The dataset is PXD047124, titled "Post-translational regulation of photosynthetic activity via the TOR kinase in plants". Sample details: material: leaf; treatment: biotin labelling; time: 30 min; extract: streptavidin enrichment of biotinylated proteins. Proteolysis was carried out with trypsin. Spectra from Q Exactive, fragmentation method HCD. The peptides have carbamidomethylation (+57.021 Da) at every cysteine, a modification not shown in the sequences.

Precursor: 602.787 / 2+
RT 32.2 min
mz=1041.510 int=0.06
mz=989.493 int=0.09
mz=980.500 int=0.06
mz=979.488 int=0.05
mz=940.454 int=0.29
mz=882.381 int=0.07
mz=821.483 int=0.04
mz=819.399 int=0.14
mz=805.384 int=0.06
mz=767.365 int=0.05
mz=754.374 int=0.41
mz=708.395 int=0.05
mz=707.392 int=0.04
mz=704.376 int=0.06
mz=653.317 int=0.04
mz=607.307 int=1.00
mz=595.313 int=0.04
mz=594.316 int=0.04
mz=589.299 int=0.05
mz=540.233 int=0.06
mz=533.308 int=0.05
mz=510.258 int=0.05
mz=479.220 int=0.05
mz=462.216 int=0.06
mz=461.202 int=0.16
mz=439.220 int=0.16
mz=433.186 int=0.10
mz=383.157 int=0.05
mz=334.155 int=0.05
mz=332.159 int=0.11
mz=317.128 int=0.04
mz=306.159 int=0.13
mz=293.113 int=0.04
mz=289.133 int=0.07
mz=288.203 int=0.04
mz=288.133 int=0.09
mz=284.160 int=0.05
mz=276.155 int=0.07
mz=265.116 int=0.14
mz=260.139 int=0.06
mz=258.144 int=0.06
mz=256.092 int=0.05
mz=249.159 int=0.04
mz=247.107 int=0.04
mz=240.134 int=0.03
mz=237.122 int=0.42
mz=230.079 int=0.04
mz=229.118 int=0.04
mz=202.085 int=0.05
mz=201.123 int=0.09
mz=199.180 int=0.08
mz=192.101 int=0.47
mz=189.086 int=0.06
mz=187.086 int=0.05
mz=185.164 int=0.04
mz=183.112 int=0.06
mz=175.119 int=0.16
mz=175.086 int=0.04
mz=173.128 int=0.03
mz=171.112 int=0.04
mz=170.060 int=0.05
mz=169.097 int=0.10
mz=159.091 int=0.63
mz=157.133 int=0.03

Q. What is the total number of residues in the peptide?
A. The peptide is 9 residues long.

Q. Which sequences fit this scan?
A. YTWFPAYEK
P(correct): 99%
Other possibilities: none in contention

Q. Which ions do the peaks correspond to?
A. 607.307 = y5, 159.091 = imm. W, 237.122 = a2, 754.374 = y6, 940.454 = y7, 439.220 = y3, 461.202 = internal PAYE, 265.116 = b2, 306.159 = internal WF-CO, 332.159 = internal PAY, 169.097 = internal PA, 433.186 = b3-H2O, 288.133 = internal TW, 276.155 = y2, 258.144 = y2-H2O, 462.216 = y7-NH3++, 260.139 = internal TW-CO, 1041.510 = y8, 510.258 = y4, 589.299 = y5-H2O, 334.155 = internal WF, 293.113 = internal YE, 247.107 = b2-H2O

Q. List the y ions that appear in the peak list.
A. y2, y3, y4, y5, y6, y7 and y8.